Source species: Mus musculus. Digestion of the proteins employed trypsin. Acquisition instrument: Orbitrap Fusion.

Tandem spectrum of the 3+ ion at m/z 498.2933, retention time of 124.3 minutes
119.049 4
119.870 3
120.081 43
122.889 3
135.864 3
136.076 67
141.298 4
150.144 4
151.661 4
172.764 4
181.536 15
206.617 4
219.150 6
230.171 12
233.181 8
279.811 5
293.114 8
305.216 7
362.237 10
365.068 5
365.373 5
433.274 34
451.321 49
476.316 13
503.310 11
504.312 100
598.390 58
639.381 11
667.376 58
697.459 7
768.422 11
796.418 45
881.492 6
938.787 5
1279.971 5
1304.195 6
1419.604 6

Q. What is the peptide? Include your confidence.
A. (+304.21)-GAAYEVFK(+304.21) 99%

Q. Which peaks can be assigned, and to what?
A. {"120.08": "imm F", "136.08": "imm Y", "293.11": "YE internal", "305.22": "whole tag", "362.24": "b1", "433.27": "b2", "451.32": "y1", "476.32": "a3", "504.31": "b3", "598.39": "y2", "639.38": "a4", "667.38": "b4", "697.46": "y3", "768.42": "a5", "796.42": "b5"}

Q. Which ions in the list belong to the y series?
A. y1, y2 and y3.

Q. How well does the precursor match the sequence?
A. m/z (calc) = 498.2934; error = -0.1 ppm.

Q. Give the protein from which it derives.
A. ATP-dependent translocase ABCB1 (Abcb1a, P21447), residues 356 to 363.